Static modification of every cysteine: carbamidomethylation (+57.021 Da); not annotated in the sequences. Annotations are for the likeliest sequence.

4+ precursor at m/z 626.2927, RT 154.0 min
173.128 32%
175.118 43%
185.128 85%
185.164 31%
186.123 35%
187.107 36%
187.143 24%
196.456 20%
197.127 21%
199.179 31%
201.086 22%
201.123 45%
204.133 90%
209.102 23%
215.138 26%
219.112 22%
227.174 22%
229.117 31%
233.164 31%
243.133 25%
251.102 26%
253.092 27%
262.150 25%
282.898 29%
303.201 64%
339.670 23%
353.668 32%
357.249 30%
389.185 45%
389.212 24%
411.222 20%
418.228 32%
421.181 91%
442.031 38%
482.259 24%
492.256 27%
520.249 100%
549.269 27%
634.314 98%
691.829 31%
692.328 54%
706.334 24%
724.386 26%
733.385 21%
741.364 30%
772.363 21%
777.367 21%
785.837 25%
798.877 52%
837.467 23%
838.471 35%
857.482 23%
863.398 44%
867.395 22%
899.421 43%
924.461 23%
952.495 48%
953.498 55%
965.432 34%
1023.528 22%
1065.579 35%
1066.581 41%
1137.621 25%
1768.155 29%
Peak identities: 186.12 = y2-H2O | 187.11 = y2-NH3 | 204.13 = y2 | 303.20 = y3 | 353.67 = b6(2+) | 389.19 = b7(2+) | 418.23 = y4 | 421.18 = b4 | 492.26 = a5 | 520.25 = b5 | 549.27 = y5 | 634.31 = y11(2+) | 691.83 = y12(2+) | 706.33 = b6 | 741.36 = y13(2+) | 777.37 = b7 | 798.88 = y14(2+) | 863.40 = y15(2+)
Potential peptides:
1) PAHDVWAEDVDMRVNFAMDVGK [99%]
Chemical formula: C109H164N30O34S2 | Matched intensity: 38% | Species: Sparus aurata | Neutral mass: 2501.142 Da

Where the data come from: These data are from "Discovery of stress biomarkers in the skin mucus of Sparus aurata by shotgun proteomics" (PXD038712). In terms of species, the sample is from Sparus aurata. Recorded for this sample: material: skin mucus; treatment: hypoxia. Proteolytic enzyme: trypsin. Data were collected on Q Exactive.